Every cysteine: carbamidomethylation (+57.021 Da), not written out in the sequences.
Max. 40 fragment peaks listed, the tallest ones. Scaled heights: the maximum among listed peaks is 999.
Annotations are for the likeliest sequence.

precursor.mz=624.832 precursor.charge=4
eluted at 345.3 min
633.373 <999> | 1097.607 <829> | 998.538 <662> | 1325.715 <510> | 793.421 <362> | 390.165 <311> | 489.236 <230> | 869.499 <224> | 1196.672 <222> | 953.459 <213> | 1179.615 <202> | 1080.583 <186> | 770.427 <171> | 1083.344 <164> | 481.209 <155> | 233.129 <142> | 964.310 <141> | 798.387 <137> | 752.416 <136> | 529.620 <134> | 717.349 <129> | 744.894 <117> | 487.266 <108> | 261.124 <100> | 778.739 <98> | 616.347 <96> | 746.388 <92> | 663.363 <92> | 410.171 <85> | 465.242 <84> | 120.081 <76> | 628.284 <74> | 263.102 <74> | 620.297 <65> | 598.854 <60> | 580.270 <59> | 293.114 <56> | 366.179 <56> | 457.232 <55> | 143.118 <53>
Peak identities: 633.37 y5; 770.43 y6; 869.50 y7; 998.54 y8; 1097.61 y9; 1196.67 y10; 1325.72 y11; 663.36 y11²⁺; 744.89 y12²⁺; 793.42 y13²⁺; 580.27 b5; 798.39 b7; 616.35 y5-NH3; 1080.58 y9-NH3; 143.12 a2; 233.13 internal PY-CO; 261.12 internal PY; 263.10 internal FD; 293.11 internal YE; 366.18 internal FFA; 390.17 internal PYE; 410.17 internal FDF; 457.23 internal EVVE; 465.24 internal VEVH; 481.21 internal DFFA; 487.27 internal PFNK; 489.24 internal PYEV; 717.35 internal PYEVVE; 120.08 immonium F
Candidate sequences:
1. AVFDFFALPYEVVEVHPFNKK [0.99]
Mods: none
Formula: C123H174N26O30
Monoisotopic mass: 2495.2889 Da
Bonds covered: 11 of 20

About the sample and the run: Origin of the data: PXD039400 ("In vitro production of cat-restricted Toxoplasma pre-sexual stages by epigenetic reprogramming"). The study covers Homo sapiens and Toxoplasma gondii RH. Sample conditions: strain: RH AP2XII-1 mAID / AP2XI-2 mAID; material: infected human foreskin fibroblast cells; genotype: AP2XII-1 and AP2XI-2 conditional double knockdown (auxin-inducible degron); treatment: indole-3-acetic acid (AP2 depletion); time: 48 h; medium: DMEM with 10% fetal bovine serum. The protein sample was treated with trypsin for digestion. Instrument = Q Exactive HF.